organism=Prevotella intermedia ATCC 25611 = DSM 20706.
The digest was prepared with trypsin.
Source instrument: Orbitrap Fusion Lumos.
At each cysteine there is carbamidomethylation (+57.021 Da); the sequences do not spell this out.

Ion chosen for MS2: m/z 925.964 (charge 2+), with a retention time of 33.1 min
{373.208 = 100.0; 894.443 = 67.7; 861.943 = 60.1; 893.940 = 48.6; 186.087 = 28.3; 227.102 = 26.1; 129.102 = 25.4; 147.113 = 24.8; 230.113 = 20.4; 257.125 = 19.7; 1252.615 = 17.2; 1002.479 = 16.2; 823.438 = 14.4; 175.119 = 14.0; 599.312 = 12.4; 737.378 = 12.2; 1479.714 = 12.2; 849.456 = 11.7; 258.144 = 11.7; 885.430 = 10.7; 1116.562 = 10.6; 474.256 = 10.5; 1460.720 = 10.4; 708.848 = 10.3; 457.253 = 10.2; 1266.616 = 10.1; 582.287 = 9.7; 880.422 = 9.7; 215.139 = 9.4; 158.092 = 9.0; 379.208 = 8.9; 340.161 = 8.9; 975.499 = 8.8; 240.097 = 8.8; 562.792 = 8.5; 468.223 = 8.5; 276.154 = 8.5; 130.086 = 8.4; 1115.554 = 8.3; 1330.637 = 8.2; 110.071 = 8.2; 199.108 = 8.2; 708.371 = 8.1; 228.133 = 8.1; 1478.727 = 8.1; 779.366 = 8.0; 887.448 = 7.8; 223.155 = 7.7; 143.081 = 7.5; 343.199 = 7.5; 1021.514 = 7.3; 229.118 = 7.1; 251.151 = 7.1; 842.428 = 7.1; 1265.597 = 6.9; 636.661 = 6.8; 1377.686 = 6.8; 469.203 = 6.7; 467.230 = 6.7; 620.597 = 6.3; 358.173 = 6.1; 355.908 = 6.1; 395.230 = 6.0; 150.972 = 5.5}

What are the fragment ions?
147.113 → y1 +K
276.154 → y2 +E
373.208 → y3 +P
474.256 → y4 +T
887.448 → y8
1002.479 → y9 +D
1115.554 → y10 +L
1252.615 → y11 +H
186.087 → b2 +NA
257.125 → b3 +A
358.173 → b4 +T
599.312 → b6 +QI
849.456 → b8 +HL
1377.686 → b13
1478.727 → b14 +T
129.102 → y1-H2O
130.086 → y1-NH3
258.144 → y2-H2O
240.097 → b3-NH3
340.161 → b4-H2O
468.223 → b5-H2O
469.203 → b5-NH3
582.287 → b6-NH3
1460.720 → b14-H2O
158.092 → a2
143.081 → int AA
199.108 → int TP
215.139 → int LT
223.155 → int IH-CO
227.102 → int PE
228.133 → int NL
229.118 → int LD
230.113 → int TQ
251.151 → int IH
343.199 → int TQI
379.208 → int QIH
110.071 → imm(H)
1116.562 → y10+i

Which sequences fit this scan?
* NAATQIHLDADNLTPEK [confident, 99%]